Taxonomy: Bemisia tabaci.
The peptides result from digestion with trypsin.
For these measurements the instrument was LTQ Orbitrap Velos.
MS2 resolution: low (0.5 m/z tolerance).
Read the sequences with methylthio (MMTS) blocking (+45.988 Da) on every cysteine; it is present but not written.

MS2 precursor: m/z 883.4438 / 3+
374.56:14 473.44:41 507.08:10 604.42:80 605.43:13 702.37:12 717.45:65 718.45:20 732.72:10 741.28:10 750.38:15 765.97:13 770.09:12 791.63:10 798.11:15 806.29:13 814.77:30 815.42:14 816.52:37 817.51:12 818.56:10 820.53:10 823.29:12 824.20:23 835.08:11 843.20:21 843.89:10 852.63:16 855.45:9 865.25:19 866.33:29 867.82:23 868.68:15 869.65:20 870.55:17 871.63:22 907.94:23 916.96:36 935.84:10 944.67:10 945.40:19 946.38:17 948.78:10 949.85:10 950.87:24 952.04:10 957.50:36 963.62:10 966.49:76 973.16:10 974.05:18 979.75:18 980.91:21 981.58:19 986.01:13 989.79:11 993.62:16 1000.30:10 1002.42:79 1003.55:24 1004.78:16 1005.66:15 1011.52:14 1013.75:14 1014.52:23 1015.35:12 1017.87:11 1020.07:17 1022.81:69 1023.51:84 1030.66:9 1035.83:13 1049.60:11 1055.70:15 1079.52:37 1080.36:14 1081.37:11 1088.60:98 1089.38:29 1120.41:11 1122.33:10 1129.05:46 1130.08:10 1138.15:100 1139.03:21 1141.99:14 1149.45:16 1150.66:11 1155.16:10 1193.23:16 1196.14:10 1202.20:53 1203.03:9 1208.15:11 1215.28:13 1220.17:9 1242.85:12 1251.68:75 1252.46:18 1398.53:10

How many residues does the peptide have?
22 residues in total.

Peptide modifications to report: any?
None.

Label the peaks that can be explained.
y4 at 473.44 | y5 at 604.42 | y5 isotope at 605.43 | b6 at 702.37 | y6 at 717.45 | y6 isotope at 718.45 | b12++ at 750.38 | y7 at 816.52 | y7 isotope at 817.51 | b13++ at 824.20 | b14++ at 852.63 | b15++ at 916.96 | y8 at 945.40 | b16-H2O++ at 957.50 | b16++ at 966.49 | y16++ at 974.05 | y9 at 1002.42 | y9 isotope at 1003.55 | b17++ at 1022.81 | y17++ at 1030.66 | b18-H2O++ at 1079.52 | b18++ at 1088.60 | b19-H2O++ at 1129.05 | b19++ at 1138.15 | y10 at 1149.45 | b20++ at 1202.20 | b21++ at 1251.68 | b11 at 1398.53

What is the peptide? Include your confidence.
{"TTEEQLKEYFETFGEVLMVQVK": 0.99}